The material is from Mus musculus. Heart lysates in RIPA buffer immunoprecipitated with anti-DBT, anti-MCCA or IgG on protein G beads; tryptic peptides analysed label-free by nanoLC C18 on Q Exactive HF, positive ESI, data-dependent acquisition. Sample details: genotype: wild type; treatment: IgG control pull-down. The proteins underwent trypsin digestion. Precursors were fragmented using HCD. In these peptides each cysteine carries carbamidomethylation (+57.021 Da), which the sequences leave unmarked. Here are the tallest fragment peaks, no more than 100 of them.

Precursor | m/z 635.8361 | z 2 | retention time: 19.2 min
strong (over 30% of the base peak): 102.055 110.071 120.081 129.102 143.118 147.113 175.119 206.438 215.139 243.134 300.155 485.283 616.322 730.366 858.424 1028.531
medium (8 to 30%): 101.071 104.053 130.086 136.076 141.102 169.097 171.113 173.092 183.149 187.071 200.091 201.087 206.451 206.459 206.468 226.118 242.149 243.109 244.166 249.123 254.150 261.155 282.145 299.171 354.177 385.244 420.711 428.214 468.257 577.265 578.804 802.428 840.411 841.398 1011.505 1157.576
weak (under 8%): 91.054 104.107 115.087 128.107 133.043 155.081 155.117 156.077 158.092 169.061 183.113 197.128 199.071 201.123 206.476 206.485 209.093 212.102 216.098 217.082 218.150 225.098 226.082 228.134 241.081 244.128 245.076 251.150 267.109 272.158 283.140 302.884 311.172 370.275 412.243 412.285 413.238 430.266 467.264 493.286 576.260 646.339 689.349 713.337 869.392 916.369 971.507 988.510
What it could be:
1) IEGIQNMPNVR - 90%
PTMs: none | Theoretical neutral mass: 1269.6500 Da | Cleavages seen: 8 of 10 | Protein: Sarcosine dehydrogenase, mitochondrial (Sardh, Q99LB7) | Protein's organism: Mus musculus | Order not fixed by the main ion series: P8-V10
Interpreted peaks:
101.071 immonium Q
102.055 immonium E
104.053 immonium M
143.118 internal GI-CO
158.092 y1-NH3
169.061 internal EG-H2O
171.113 internal GI
175.119 y1
187.071 internal EG
212.102 internal PN
215.139 a2
242.149 internal IQ
243.109 internal QN
243.134 b2
272.158 a3
282.145 b3-H2O
299.171 internal GIQ
300.155 b3
311.172 internal PNV
385.244 a4
413.238 b4
428.214 internal EGIQ
468.257 y4-NH3
485.283 y4
616.322 y5
713.337 y6-NH3
730.366 y6
841.398 y7-NH3
858.424 y7
971.507 y8
1011.505 y9-NH3
1028.531 y9
1157.576 y10
Looks chimeric with: LPANALLGEENK (2+), giving y1 147.113, y2 261.155, b5 467.264, y5 576.260, y6 689.349, y7 802.428